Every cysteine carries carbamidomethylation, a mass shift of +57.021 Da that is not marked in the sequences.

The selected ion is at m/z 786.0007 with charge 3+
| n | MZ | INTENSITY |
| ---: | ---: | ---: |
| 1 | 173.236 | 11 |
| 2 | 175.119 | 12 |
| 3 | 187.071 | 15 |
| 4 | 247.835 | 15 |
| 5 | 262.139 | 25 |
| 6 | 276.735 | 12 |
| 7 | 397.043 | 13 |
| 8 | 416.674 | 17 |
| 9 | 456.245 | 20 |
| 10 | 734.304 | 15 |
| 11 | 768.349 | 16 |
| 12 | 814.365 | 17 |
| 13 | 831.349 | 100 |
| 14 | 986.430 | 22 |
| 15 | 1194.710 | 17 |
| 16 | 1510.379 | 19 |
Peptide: ADAGEDRVGDGPQQEPGEDEER (fairly confident)
Explained intensity: 52%
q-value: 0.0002
Protein match: Chloride intracellular channel protein 6 (CLIC6, Q96NY7)
Location: 352-373
Protein's organism: Homo sapiens
Order not fixed by the main ion series: A1-D2, A3-V8, G9-D10, G11-E15, G17-E21
Fragment assignments: y1 (175.119) | b2 (187.071) | y6 (734.304) | b8 (814.365) | y7 (831.349) | b10 (986.430)

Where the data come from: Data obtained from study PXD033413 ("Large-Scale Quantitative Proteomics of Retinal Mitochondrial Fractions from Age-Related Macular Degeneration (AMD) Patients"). Biological source: Homo sapiens. Sample details: material: retinal pigment epithelium, organelle-enriched fraction; clinical group: early AMD (Minnesota Grading System stage 2). The protease used was trypsin. What were the spectra measured on? Orbitrap Fusion Lumos.